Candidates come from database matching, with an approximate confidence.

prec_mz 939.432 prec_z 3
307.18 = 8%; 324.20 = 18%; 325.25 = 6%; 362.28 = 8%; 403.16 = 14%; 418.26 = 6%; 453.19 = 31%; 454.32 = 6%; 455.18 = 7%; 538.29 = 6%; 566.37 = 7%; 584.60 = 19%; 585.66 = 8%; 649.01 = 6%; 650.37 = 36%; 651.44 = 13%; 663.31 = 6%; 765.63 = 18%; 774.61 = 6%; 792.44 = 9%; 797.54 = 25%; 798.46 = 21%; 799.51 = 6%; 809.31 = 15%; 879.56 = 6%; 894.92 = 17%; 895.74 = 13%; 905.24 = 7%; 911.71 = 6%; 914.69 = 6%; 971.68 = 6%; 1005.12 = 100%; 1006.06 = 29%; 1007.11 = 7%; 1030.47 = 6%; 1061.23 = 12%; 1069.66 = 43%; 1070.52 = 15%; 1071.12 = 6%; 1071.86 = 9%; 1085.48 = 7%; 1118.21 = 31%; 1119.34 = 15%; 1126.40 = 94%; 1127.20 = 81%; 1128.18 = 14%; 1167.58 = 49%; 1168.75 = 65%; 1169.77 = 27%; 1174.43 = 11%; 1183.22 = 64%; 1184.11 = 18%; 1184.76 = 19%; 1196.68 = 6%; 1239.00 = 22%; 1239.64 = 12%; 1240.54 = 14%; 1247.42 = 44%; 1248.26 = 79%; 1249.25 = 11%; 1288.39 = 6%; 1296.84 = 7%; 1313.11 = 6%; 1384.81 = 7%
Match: YC[+57.0215]EINEYGGNSFSKPC[+57.0215]IFPSKYR
Match confidence: confident
Lower-ranked matches: none close
Mods: carbamidomethylation on C2 and carbamidomethylation on C16
Chemical formula: C126H182N32O38S2
Monoisotopic mass: 2815.2734 Da
Matched intensity: 32%
Bonds covered: 10 of 22
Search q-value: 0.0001
Protein's organism: Sus scrofa
Neutral mass: 2815.274 Da
Order taken from the database: Y1-C2, N5-E6, Y7-G8, G9-S11, F12-K14, P15-I17, P19-K21, Y22-R23
Annotation: y19²⁺ at 1126.40 | y9 at 1167.58 | y21²⁺ at 1247.42 | y5 at 650.37 | b3 at 453.19 | y6 at 797.54 | y9²⁺ at 584.60 | b2 at 324.20 | y12²⁺ at 765.63 | y15²⁺ at 894.92 | b6 at 809.31 | b21²⁺ at 1240.54 | y5 M+1 at 651.44 | b4 at 566.37 | b5-NH3 at 663.31 | b3 M+1 at 454.32 | a4 at 538.29

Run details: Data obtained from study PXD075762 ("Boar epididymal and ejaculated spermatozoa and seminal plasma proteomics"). Biological source: Sus scrofa domesticus. The study characterises the proteomes of boar epididymal spermatozoa, ejaculated spermatozoa and seminal plasma to identify seminal plasma proteins bound to ejaculated sperm. Pooled samples from several boars were separated by SDS-PAGE into 20 gel bands each, and each band was analysed by nanoLC-MS/MS, in technical triplicate for the sperm samples. Conditions of this sample: strain: Pietrain; material: epididymal spermatozoa; health: mature fertile; fraction: gel band 14; extract: SDS extraction, SDS-PAGE in-gel tryptic digest. Proteins were cut into peptides with trypsin. The instrument was LTQ Orbitrap Velos, and the fragmentation method was CID. MS2 resolution: low (0.5 m/z tolerance).